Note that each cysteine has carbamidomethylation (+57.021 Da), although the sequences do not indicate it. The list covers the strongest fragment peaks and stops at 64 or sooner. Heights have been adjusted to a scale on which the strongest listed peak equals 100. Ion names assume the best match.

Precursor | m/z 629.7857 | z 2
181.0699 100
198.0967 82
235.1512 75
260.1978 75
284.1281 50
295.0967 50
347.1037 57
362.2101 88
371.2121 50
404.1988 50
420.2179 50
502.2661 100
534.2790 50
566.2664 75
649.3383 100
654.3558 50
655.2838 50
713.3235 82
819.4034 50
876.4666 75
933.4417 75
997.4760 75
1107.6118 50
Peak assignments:
362.2101  y4
566.2664  y6
713.3235  y7
997.4760  y11
Candidates:
1) NM[+15.9949]GGGIFGM[+15.9949]GSAK 90%
Modifications: oxidation on M2 and oxidation on M9
Share of listed intensity explained: 21%
Bond coverage: 4 of 12
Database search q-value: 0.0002
Organism: Helicobacter pylori

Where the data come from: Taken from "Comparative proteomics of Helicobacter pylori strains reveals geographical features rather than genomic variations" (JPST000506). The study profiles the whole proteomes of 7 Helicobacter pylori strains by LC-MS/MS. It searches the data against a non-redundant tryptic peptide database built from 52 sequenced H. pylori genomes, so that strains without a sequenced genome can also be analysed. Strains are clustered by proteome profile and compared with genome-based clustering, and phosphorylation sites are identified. The sample: organism: Helicobacter pylori. Digested with trypsin.